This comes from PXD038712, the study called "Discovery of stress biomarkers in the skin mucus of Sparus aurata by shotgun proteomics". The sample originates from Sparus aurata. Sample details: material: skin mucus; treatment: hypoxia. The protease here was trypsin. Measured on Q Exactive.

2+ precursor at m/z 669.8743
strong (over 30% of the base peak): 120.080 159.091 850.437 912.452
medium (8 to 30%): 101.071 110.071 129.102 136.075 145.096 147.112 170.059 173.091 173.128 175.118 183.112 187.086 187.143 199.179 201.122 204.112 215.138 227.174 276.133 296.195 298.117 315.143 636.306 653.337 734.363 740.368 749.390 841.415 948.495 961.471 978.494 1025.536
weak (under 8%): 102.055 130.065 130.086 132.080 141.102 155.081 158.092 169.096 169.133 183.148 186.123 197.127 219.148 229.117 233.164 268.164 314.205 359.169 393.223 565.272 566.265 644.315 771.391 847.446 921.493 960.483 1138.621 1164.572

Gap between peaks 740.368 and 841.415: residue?
Observed 101.047, residue mass 101.048, matched to threonine (T).

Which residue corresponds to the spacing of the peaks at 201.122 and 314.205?
For a gap of 113.083, the match is leucine or isoleucine (L/I), with residue mass 113.084.

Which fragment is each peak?
120.080: imm F, 912.452: y8, 175.118: y1, 296.195: b3-H2O, 136.075: imm Y, 841.415: y7, 201.122: b2, 636.306: y5-NH3, 1025.536: y9, 653.337: y5, 183.112: b2-H2O, 740.368: y6, 173.128: a2, 314.205: b3, 1138.621: y10, 158.092: y1-NH3

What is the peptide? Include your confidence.
VTLLATSPAYFR (99%)
Further peaks fit a co-eluting peptide: TAWQTLNEFAR (2+, m/z 668.83): 173.091: b2, 359.169: b3, 393.223: y3, 749.390: y6, 850.437: y7, 978.494: y8, 1164.572: y9